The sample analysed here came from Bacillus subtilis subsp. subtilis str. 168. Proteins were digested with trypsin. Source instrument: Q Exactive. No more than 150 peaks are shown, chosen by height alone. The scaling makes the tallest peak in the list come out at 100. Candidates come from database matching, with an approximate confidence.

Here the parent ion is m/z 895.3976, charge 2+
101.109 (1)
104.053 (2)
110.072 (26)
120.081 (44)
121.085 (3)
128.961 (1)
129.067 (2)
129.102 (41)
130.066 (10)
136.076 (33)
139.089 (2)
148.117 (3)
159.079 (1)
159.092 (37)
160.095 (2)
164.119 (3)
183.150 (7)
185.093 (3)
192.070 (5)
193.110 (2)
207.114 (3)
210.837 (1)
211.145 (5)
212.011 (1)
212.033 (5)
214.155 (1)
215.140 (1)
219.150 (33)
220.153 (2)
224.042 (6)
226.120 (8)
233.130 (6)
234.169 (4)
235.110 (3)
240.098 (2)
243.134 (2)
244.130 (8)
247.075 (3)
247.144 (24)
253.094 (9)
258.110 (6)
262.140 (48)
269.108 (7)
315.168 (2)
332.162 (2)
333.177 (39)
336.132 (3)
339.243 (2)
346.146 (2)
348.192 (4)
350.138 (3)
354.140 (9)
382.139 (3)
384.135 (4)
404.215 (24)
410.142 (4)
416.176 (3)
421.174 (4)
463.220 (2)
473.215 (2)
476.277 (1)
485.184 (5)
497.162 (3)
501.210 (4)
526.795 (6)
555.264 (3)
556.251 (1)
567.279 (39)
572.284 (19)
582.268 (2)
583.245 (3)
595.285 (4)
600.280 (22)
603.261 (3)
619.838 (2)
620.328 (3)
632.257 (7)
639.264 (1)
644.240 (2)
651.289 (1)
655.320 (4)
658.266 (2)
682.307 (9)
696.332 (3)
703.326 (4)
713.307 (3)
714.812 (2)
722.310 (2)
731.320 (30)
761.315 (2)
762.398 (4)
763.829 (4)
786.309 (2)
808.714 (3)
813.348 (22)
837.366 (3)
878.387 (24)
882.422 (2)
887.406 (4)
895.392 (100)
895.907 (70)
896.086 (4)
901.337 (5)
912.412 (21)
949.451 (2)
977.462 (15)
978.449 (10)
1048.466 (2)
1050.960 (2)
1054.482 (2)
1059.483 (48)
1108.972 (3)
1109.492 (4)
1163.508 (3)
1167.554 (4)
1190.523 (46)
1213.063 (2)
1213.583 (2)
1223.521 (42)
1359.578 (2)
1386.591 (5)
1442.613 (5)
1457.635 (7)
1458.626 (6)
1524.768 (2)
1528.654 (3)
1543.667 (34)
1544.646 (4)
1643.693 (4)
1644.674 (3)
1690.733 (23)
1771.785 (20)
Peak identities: 101.11 = Imm-K, 104.05 = Imm-M, 110.07 = Imm-H, 120.08 = Imm-F, 121.09 = Imm-F 13C, 129.10 = y1-18, 136.08 = Imm-Y, 207.11 = internal YA-28, 219.15 = a2, 220.15 = a2 13C, 235.11 = internal YA, 244.13 = y2-18, 247.08 = internal MD, 247.14 = b2, 253.09 = internal DH, 258.11 = internal AAD, 262.14 = y2, 269.11 = internal HM, 315.17 = y3-18, 333.18 = y3, 336.13 = internal TDH-18, 346.15 = internal VMD, 348.19 = b3, 350.14 = internal DYA, 354.14 = internal TDH, 384.14 = internal DHM, 404.22 = y4, 410.14 = internal MDY, 416.18 = internal HMF, 421.17 = internal DYAA, 463.22 = b4, 485.18 = internal TDHM, 501.21 = internal FTDH, 567.28 = y5, 572.28 = a5, 582.27 = b5-18, 600.28 = b5, 603.26 = b10-18(2+), 682.31 = y6, 703.33 = a6, 713.31 = b6-18, 731.32 = b6, 763.83 = y13-17(2+), 813.35 = y7, 837.37 = y14-17(2+), 878.39 = b7, 912.41 = y8, 977.46 = b8, 1059.48 = y9, 1190.52 = y10, 1223.52 = b10, 1386.59 = b11, 1442.61 = y12, 1457.64 = b12, 1458.63 = b12 13C, 1528.65 = b13, 1543.67 = y13, 1643.69 = b14, 1690.73 = y14
Matches:
1) VFTDHMFVMDYAADK: 99%
Calculated mass: 1788.7851 Da
Precursor mass error: -2.5 ppm
Share of listed intensity explained: 66%
Backbone bonds with an ion: 14 of 14
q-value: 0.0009
Organism: Bacillus subtilis
Measured neutral mass: 1788.781 Da